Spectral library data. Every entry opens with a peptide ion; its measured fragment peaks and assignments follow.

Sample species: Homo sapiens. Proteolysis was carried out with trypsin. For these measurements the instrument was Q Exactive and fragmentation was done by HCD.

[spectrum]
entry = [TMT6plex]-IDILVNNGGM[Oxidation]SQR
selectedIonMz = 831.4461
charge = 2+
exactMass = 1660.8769
        mz  abundance assignment
   158.092          4     y1-NH3
   173.150          3
   175.119         26         y1
   176.160          4
   178.187         14
   178.193          3
   185.140          3
   186.153          3
   188.160          4
   216.098          6
   229.130          6
   230.170         63 intact tag
   269.125          3
   286.152          6     y2-NH3
   303.178         15         y2
   315.260         25         a1
   338.146          3
   342.203          4 internal DIL
   343.255         17         b1
   356.157          6
   373.184          9     y3-NH3
   386.297          4
   390.210         12         y3
   398.179         22
   430.288          3         a2
   445.216          4
   458.282        100         b2
   530.269          3   y5-CH4SO
   543.372         13         a3
   570.264          6
   571.367         42         b3
   587.291         99   y6-CH4SO
   613.270          4
   651.289         10         y6
   656.312         10
   656.456          8         a4
   684.307          9
   684.451         46         b4
   685.293          3
   702.318         11
   755.524          6         a5
   757.419          5
   777.930          9
   783.520         24         b5
   790.937          3
   791.431          8
   799.337          4
   799.944         80
   816.365          7
   869.567          4         a6
   897.563         11         b6
   898.555          4
   915.433         10
   915.575          3
   984.599          3
  1012.590         17
  1028.519         11
  1141.604         20
  1256.632         14
  1369.714          5
  1423.732          4
  1440.753         13
  1443.765          7
  1444.758         11
Reliability: secure, 99%

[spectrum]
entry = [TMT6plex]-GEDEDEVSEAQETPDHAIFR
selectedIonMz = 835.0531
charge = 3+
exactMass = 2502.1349
        mz  abundance assignment
   101.071          6      Imm-Q
   102.055         18      Imm-E
   110.071         10      Imm-H
   133.061          4
   175.119         18         y1
   178.187         14
   183.077          5
   189.087          6 internal SE-CO
   199.072          6 internal SE-H2O
   200.103          9 internal AQ
   209.104          6 internal HA
   213.087          5 internal PD
   217.082         15 internal SE
   230.170         14 intact tag
   241.082          5
   245.077          9 internal ED
   258.109          5 internal QE
   283.140          4
   305.161          5     y2-NH3
   322.188         21         y2
   350.146          5 internal PDH
   352.126          6
   416.235          6         b2
   421.184          9 internal PDHA
   428.228          5       y7++
   435.272          7         y3
   506.309         14         y4
   531.263         28         b3
   534.268          6   y9-H2O++
   545.741          5
   643.368         68         y5
   660.306         23         b4
   758.398          5         y6
   774.439          4
   775.333         75         b5
   779.430          7
   788.435          6
   813.960          5
   855.448         34         y7
   855.969          9
   860.962          5
   869.967         12
   876.380         19         a6
   886.365          4     b6-H2O
   904.375        100         b6
   912.470          5
   947.003          9
   956.496         14         y8
   975.449          6         a7
   997.038          4
  1003.444         20         b7
  1011.034          7
  1068.530          4
  1072.464         17     b8-H2O
  1074.553          6
  1085.537         12         y9
  1090.475         10         b8
  1196.573          5    y10-NH3
  1201.508          4     b9-H2O
  1213.595          8        y10
  1219.517          9         b9
  1284.632          6        y11
  1285.635          6    y11 M+1
  1290.554          6        b10
Reliability: secure, 99%

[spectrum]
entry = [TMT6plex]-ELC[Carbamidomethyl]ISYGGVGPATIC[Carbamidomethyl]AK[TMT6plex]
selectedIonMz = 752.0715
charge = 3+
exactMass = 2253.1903
        mz  abundance assignment
   110.071          5
   115.087          5
   120.081          8
   133.043          6 Imm-C(cam)
   136.076         25      Imm-Y
   143.082          4
   155.081          6
   156.077          6
   169.097          5
   175.119         11
   178.184         14
   178.190        100
   226.119          7 internal GPA
   230.170         31 intact tag
   248.180          6
   252.134          9 internal PAT-H2O
   270.145          5 internal PAT
   284.124          6
   300.167         29
   310.140         42
   324.103          7
   331.218          5         a1
   352.096          4
   359.213          5         b1
   370.107         10
   376.276         24         y1
   381.177         19
   447.315         16         y2
   452.252          5
   472.299          7         b2
   473.330         40
   480.246          5
   515.274         10
   527.287          8
   572.399          6
   582.187          7
   604.369          4
   607.345         30         y3
   616.348          4
   627.508          4
   632.330         14         b3
   663.372          4
   684.908         24
   695.864          8
   697.895          6
   716.905          5
   720.428          6         y4
   721.435          6
   729.896          5
   734.370          6
   745.415         11         b4
   814.435          8     b5-H2O
   821.477          7         y5
   833.453          4
   834.355          6
   975.549          5
   989.568          6         y7
  1018.532          4
  1046.587          6         y8
  1076.487          9
  1109.551         16         b8
  1290.576          5
  1349.679          5
  1590.413          4
Reliability: secure, 99%

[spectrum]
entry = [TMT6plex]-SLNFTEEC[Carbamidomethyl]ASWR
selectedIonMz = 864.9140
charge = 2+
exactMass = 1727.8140
        mz  abundance assignment
   112.087          7  Imm-R-NH3
   120.081          9      Imm-F
   133.043         11 Imm-C(cam)
   158.092         15     y1-NH3
   159.092         28      Imm-W
   173.149          8
   175.119         60         y1
   176.160         10
   178.185         52
   178.192         50
   186.153         12
   188.160         13
   230.170        100 intact tag
   232.075          8
   246.124          9
   247.197          8
   248.181         12
   274.119         13
   289.208         21         a1
   317.203         51         b1
   344.172         16     y2-NH3
   359.213          8
   361.199          7         y2
   376.276         10
   401.272         19
   402.292         19         a2
   423.235          9
   430.287         22         b2
   431.204          7     y3-NH3
   514.355          9
   516.335         14         a3
   519.268         10         y4
   544.330         32         b3
   627.440         10
   663.405          8         a4
   664.408          8
   679.300         14         y5
   691.399         15         b4
   774.439          8     b5-H2O
   792.447         15         b5
   801.449         56
   808.343          9         y6
   809.346         10
   822.532          9
   848.511         11
   856.414          9
   856.905          8
   921.490         13         b6
  1023.543          8
  1038.432          8         y8
  1039.438         11
  1050.534         10         b7
  1051.534         15
  1123.539          8
  1183.566          7
  1186.506         10
  1210.564          8         b8
  1283.523          7
  1300.550         12
  1413.626         13
  1500.670         16
  1554.685          7
  1571.705         42
  1574.717         17
Reliability: secure, 99%

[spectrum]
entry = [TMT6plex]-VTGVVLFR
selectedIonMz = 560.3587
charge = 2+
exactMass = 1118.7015
        mz  abundance assignment
   110.071          9
   112.087          4  Imm-R-NH3
   116.071          4
   120.081         26      Imm-F
   156.077         10
   158.092         17     y1-NH3
   175.119         69         y1
   176.160          5
   178.187         10
   186.087          4
   188.160          4
   190.098         13
   209.103          5
   221.129          9
   230.170         64 intact tag
   233.165         10 internal LF-CO
   256.166          4 internal GVV
   258.145         11 internal TGV
   261.160          6 internal LF
   262.155          3
   266.161          6
   301.244         25         a1
   305.161         32     y2-NH3
   312.192          3
   319.140          5
   322.188         11         y2
   329.218          4
   329.239         28         b1
   357.214         10 internal TGVV
   388.240          9
   411.261          3
   418.245         12     y3-NH3
   428.308          5
   430.287          8         b2
   435.272          6         y3
   447.236          4
   459.314          4         a3
   470.298          5
   487.309         35         b3
   499.346          6
   534.340          7         y4
   538.346         13
   551.354          7 prec-H2O++
   556.367         27
   558.383         22         a4
   586.378         93         b4
   627.442          5
   655.436         18
   657.451         11         a5
   685.446        100         b5
   690.430         15         y6
   726.473          7
   747.451          4
   770.536          4         a6
   791.479         53         y7
   798.531         39         b6
   890.547         21
   917.556          3
   918.557          4
   944.559          9
   945.600          4         b7
   961.584         86
   964.594         15
   965.591         47
Reliability: secure, 99%